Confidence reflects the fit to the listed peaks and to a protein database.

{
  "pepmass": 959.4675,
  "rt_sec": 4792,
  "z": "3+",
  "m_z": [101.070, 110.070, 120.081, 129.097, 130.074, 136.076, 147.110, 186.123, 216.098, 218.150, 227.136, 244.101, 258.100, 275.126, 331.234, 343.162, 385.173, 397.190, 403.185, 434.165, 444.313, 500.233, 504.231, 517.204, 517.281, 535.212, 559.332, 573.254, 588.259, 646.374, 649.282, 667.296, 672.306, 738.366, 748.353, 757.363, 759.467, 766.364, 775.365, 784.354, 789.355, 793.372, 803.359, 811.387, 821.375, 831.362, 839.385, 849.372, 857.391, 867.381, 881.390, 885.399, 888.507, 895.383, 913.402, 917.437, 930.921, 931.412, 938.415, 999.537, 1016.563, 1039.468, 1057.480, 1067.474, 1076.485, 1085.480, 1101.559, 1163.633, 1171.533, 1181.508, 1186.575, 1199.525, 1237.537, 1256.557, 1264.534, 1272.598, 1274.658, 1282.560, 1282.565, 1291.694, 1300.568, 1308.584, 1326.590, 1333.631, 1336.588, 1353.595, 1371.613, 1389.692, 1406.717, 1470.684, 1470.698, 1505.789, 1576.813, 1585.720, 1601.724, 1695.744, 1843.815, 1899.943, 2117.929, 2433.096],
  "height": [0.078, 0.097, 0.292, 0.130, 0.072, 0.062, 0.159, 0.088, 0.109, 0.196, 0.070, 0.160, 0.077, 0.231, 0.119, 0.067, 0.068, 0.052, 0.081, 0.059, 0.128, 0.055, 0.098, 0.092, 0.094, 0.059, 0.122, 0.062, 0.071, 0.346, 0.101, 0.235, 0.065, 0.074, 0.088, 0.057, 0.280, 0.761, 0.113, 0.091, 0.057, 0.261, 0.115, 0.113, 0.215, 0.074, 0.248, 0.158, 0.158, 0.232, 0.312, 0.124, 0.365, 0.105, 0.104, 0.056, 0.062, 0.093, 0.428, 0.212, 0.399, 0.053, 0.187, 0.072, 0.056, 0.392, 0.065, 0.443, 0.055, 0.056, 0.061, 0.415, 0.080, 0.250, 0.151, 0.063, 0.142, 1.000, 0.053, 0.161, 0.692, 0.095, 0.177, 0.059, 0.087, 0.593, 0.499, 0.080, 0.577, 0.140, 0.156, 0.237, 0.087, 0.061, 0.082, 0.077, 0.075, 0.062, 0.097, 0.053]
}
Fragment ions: {"218.15": "y2 +AK", "331.23": "y3 +L", "444.31": "y4 +L", "646.37": "y6 +SD", "759.47": "y7 +L", "888.51": "y8 +E", "1016.56": "y9 +Q", "1163.63": "y10 +F", "1291.69": "y11 +Q", "1406.72": "y12 +D", "1505.79": "y13 +V", "1576.81": "y14 +A", "275.13": "b2 +HH", "403.19": "b3 +Q", "504.23": "b4 +T", "667.30": "b5 +Y", "766.36": "b6 +V", "881.39": "b7 +N[+0.9840]", "938.42": "b8 +G", "1085.48": "b9 +F", "1199.53": "b10 +N", "1300.57": "b11 +T", "1371.61": "b12 +A", "1470.68": "b13 +V", "1585.72": "b14 +D", "857.39": "b15 2+ +Q", "930.92": "b16 2+ +F", "2117.93": "b18 +QE", "2433.10": "b21 +LSD", "999.54": "y9-NH3", "1274.66": "y11-NH3", "1389.69": "y12-NH3", "385.17": "b3-H2O", "649.28": "b5-H2O", "748.35": "b6-H2O", "1067.47": "b9-H2O", "1181.51": "b10-H2O", "1282.56": "b11-H2O", "1353.60": "b12-H2O", "784.35": "b14-H2O 2+", "1695.74": "b15-H2O", "1843.82": "b16-NH3", "738.37": "a6", "1057.48": "a9", "1171.53": "a10", "216.10": "int NT", "343.16": "int VDQ", "434.17": "int N[+0.9840]GFN", "101.07": "Imm-Q", "110.07": "Imm-H", "120.08": "Imm-F", "136.08": "Imm-Y"}
Potential peptides:
* HHQTYVN[+0.9840]GFNTAVDQFQELSDLLAK | secure, 99%
Modifications: deamidation on N7
Formula: C128H190N34O42
Intensity explained: 70%

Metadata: Protein cleavage by trypsin.